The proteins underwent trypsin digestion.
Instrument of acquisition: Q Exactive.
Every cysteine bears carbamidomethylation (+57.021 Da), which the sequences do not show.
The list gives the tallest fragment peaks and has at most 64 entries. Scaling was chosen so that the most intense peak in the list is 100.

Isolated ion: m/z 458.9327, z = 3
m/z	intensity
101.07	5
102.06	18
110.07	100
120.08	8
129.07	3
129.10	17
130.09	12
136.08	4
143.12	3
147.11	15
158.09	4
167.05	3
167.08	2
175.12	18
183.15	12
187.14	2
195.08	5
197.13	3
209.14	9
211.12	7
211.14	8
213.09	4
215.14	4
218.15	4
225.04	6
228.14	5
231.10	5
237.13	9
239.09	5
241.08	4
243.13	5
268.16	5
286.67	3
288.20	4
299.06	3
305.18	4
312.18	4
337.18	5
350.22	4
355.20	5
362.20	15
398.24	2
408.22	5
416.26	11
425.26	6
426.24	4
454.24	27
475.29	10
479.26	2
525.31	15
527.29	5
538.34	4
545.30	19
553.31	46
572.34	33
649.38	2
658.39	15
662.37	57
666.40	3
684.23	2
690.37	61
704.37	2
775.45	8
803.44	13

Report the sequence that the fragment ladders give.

For the precursor at m/z 458.9327 in charge state 3+, the neutral mass is 1373.776 Da.

y fragments, read from the C-terminus, starting with one water and one proton (19.018):
y1 147.11: +128.09 = K
y2 218.15: +71.04 = A
y3 305.18: +87.03 = S
y4 362.20: +57.02 = G
y5 475.29: +113.09 = L/I
y6 572.34: +97.05 = P
The gap from the last y ion to the whole peptide (MH+) is 802.44, which corresponds to a gap that this step does not resolve

Series: b; read from: N-terminus; start: a proton (1.007):
b2 228.14: +227.13 = a gap that may be A + R, or L/I + N, or Q + V (this step gives no order)
b4 454.24: +226.10 = a gap that may be E + P (this step gives no order)
b5 553.31: +99.07 = V
b6 690.37: +137.06 = H
b7 803.44: +113.07 = L/I

So far the sequence reads <gap 227.13><gap 226.10>VHLPLGSAK, with masses in place of the unread parts. Any L could be I.

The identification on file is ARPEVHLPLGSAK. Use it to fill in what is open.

AR weighs 227.138, for the gap of 227.13.
PE weighs 226.095, for the gap of 226.10.
Total: 1373.778 Da calculated, 1373.776 Da from the precursor.

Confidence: confident
Labelled peaks: imm. E at 102.06, imm. H at 110.07, y1-H2O at 129.10, y1-NH3 at 130.09, y1 at 147.11, internal LP-CO at 183.15, b2-NH3 at 211.12, internal LP at 211.14, y2 at 218.15, b2 at 228.14, internal PLG at 268.16, y6++ at 286.67, y3 at 305.18, internal PLGS at 355.20, y4 at 362.20, b4 at 454.24, y5 at 475.29, a5 at 525.31, b10-NH3++ at 527.29, b5 at 553.31, y6 at 572.34, a6 at 662.37, b6 at 690.37, a7 at 775.45, b7 at 803.44
Another precursor seems to contribute: HVIETEQLLHR [z=3] - y1 at 175.12, b2 at 237.13, y2 at 312.18, b3 at 350.22, y3 at 425.26, b4 at 479.26, y4 at 538.34, y5 at 666.40